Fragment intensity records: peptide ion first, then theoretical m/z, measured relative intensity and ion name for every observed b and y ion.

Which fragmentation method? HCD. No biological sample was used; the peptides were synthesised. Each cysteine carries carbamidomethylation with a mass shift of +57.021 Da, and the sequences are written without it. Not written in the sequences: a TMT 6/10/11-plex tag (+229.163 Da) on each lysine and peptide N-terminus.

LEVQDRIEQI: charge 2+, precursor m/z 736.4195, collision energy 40
472.297   999 <b2>
658.388   829 <y5>
343.254   759 <b1>
571.365   639 <b3>
814.451   559 <b5>
485.780   549 <b6^2>
1129.585   549 <y9>
606.843   509 <b8^2>
699.424   380 <b4>
1000.542   330 <y8>
670.872   260 <b9^2>
542.322   190 <b7^2>
901.474   160 <y7>
132.102   80 <y1>

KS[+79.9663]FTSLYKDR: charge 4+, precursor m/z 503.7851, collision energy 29
613.340   999 <b9^3>
175.119   759 <y1>
629.853   470 <y8^2>
377.717   300 <b2^2>
294.218   250 <b1^2>
556.319   230 <y7^2>
574.998   170 <b8^3>
505.795   150 <y6^2>
451.251   50 <b3^2>
405.737   40 <y4^2>
462.279   40 <y5^2>
501.775   20 <b4^2>
601.833   20 <b6^2>

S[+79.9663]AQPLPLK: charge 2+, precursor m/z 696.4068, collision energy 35
586.413   999 <y3>
796.549   669 <y5>
376.276   340 <y1>
596.264   340 <b3>
397.169   160 <b1>
806.401   110 <b5>
995.645   90 <y7>
699.497   70 <y4>
489.360   40 <y2>
468.206   30 <b2>
924.608   30 <y6>
398.778   20 <y5^2>
1016.538   20 <b7>

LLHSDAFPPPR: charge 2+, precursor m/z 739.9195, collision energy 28
684.383   999 <y6>
795.456   779 <b5>
343.254   539 <b1>
466.277   450 <y4>
1013.562   430 <b7>
456.338   410 <b2>
1023.501   390 <y9>
1136.585   290 <y10>
886.442   240 <y8>
593.397   200 <b3>
369.224   100 <y3>
866.493   100 <b6>
507.285   90 <b7^2>
433.750   80 <b6^2>
555.811   70 <b8^2>
175.119   60 <y1>
799.410   60 <y7>
613.346   50 <y5>
680.429   50 <b4>
1110.615   50 <b8>

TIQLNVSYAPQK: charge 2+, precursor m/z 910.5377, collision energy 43
601.387   999 <y3>
331.218   839 <b1>
572.361   729 <b3>
376.276   619 <y1>
444.302   509 <b2>
799.488   480 <b5>
685.445   290 <b4>
672.424   250 <y4>
898.556   170 <b6>
985.588   140 <b7>
504.334   120 <y2>
922.520   110 <y6>
835.488   70 <y5>
1148.651   60 <b8>
1021.588   40 <y7>
1219.688   40 <b9>
1135.631   30 <y8>

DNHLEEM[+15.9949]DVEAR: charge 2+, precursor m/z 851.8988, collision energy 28
246.156   999 <y2>
474.267   999 <y4>
345.197   555 <b1>
175.119   333 <y1>
459.240   222 <b2>
596.299   222 <b3>
709.383   222 <b4>
838.426   222 <b5>
1229.531   222 <b8>
729.324   111 <b10^2>
865.372   111 <y7>
967.468   111 <b6>

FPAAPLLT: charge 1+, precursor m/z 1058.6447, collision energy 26
616.366   999 <b4>
939.586   380 <b7>
682.413   340 <y7>
377.239   300 <b1>
545.328   200 <b3>
826.502   190 <b6>
443.286   140 <y4>
474.291   30 <b2>
514.324   30 <y5>
713.418   20 <b5>

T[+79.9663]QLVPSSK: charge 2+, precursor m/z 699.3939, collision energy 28
647.393   999 <y4>
751.395   410 <b4>
411.184   240 <b1>
652.327   170 <b3>
746.461   160 <y5>
987.604   100 <y7>
376.276   50 <y1>
539.243   50 <b2>
859.545   50 <y6>
463.308   40 <y2>
550.340   20 <y3>

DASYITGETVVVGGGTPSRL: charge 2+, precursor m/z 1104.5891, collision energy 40
345.197   999 <b1>
503.266   849 <b3>
666.330   719 <b4>
416.234   430 <b2>
779.414   380 <b5>
1429.765   190 <y15>
472.288   180 <y4>
1066.525   160 <b8>
744.400   150 <y8>
880.461   150 <b6>
1142.653   120 <y12>
1167.573   110 <b9>
1328.717   110 <y14>
843.468   100 <y9>
942.537   100 <y10>
937.483   90 <b7>
1542.849   70 <y16>
687.378   50 <y7>
1041.605   50 <y11>
1266.641   50 <b10>
1365.710   50 <b11>
288.203   40 <y2>
1863.981   40 <y19>
1271.695   30 <y13>
375.235   20 <y3>
573.336   20 <y5>
132.102   10 <y1>

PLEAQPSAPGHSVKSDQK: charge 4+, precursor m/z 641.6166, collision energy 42
569.350   999 <b3>
640.387   639 <b4>
768.445   629 <b5>
625.379   450 <y7^2>
376.276   430 <y1>
770.946   420 <y10^2>
504.334   380 <y2>
440.307   300 <b2>
693.909   190 <y8^2>
706.393   180 <y4>
722.420   170 <y9^2>
581.863   160 <y6^2>
532.329   150 <y5^2>
514.300   100 <y10^3>
746.415   100 <y17^3>
806.465   100 <y11^2>
462.942   80 <y8^3>
599.340   80 <y13^3>
642.027   60 <y14^3>
687.377   60 <b16^3>
898.507   60 <y13^2>
619.361   50 <y3>
849.981   50 <y12^2>
952.530   50 <b7>
620.024   40 <b14^3>